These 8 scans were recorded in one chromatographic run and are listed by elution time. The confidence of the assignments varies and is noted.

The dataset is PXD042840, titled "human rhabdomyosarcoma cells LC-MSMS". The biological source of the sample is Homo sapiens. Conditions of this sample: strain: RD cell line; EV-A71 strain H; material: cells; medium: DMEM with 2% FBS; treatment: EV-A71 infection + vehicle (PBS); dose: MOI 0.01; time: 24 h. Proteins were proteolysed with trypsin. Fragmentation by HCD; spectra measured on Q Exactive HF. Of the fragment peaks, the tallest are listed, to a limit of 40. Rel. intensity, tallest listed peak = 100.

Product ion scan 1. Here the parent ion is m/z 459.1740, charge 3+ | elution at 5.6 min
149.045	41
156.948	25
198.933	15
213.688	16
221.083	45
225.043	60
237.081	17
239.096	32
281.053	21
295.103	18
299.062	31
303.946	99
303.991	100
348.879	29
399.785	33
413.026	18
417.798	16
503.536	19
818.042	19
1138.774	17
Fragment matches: nothing assigned
Shortlist: no confident match
Neutral mass: 1374.500 Da

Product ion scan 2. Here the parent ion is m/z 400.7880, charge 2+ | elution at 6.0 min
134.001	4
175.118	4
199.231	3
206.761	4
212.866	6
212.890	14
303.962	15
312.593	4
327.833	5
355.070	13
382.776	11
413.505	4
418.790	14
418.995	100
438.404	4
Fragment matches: nothing assigned
Shortlist: no reliable match
Neutral mass: 799.561 Da

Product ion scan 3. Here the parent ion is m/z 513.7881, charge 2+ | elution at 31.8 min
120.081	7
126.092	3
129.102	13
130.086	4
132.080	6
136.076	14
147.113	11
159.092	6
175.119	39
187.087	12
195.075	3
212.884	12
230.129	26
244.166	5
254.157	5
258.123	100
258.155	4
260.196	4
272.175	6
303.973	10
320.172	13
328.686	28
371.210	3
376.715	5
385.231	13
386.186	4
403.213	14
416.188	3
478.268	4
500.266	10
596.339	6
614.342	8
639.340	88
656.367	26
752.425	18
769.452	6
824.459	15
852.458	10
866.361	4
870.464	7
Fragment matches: nothing assigned
Shortlist: no confident match
Neutral mass: 1025.562 Da

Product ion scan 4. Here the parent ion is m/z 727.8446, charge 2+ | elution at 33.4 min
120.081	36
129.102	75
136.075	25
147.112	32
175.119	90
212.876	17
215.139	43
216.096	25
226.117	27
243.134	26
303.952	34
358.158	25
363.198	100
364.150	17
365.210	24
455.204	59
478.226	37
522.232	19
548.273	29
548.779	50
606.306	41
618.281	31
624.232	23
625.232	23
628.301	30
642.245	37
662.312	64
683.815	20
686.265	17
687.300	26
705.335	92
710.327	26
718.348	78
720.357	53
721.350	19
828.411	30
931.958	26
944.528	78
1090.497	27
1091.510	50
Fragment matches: nothing assigned
Shortlist: no peptide assigned
Neutral mass: 1453.675 Da

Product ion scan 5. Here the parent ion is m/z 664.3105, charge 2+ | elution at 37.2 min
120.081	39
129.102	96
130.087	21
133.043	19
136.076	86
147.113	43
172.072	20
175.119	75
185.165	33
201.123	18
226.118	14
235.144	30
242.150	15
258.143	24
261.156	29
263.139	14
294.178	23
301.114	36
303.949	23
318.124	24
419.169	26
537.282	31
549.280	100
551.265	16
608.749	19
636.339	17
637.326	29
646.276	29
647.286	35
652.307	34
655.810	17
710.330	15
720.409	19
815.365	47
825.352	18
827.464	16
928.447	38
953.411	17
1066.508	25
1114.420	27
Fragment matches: nothing assigned
Shortlist: unidentified
Neutral mass: 1326.606 Da

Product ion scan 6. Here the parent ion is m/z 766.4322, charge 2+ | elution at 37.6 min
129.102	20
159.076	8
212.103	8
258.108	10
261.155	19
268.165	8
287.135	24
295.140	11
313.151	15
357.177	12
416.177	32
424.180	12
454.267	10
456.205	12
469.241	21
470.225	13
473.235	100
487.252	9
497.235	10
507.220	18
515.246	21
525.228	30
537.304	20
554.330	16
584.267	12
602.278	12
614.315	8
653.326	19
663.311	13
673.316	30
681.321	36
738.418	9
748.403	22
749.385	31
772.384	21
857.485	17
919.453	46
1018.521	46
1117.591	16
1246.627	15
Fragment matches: nothing assigned
Shortlist: unidentified
Neutral mass: 1530.850 Da
Several fragments fit a peptide of similar m/z: TGQEVVFVAEPDNK, charge 2, m/z 766.89; its peaks: b2 159.076, y2 261.155, b3 287.135, b4 416.177, y4 473.235, b5 515.246, y5 602.278, b6 614.315, y6 673.316, y7 772.384, y8 919.453, y9 1018.521, y10 1117.591, y11 1246.627

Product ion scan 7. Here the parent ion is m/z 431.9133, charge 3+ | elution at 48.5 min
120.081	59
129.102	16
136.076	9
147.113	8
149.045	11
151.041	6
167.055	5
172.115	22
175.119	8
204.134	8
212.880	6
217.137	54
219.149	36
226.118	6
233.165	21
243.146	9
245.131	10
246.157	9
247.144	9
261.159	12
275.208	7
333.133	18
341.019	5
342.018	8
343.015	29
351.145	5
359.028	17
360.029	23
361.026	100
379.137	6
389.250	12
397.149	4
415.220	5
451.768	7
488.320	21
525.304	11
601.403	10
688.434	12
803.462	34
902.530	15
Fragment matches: nothing assigned
Shortlist: unknown
Neutral mass: 1292.718 Da

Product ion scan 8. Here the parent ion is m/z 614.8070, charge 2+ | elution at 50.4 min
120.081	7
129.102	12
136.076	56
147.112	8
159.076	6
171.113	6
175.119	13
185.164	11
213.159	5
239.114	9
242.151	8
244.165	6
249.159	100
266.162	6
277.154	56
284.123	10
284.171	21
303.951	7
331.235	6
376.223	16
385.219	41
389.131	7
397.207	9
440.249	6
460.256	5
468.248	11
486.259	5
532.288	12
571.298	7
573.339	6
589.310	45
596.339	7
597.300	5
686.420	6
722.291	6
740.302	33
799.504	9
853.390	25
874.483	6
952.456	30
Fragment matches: nothing assigned
Shortlist: no peptide assigned
Neutral mass: 1227.599 Da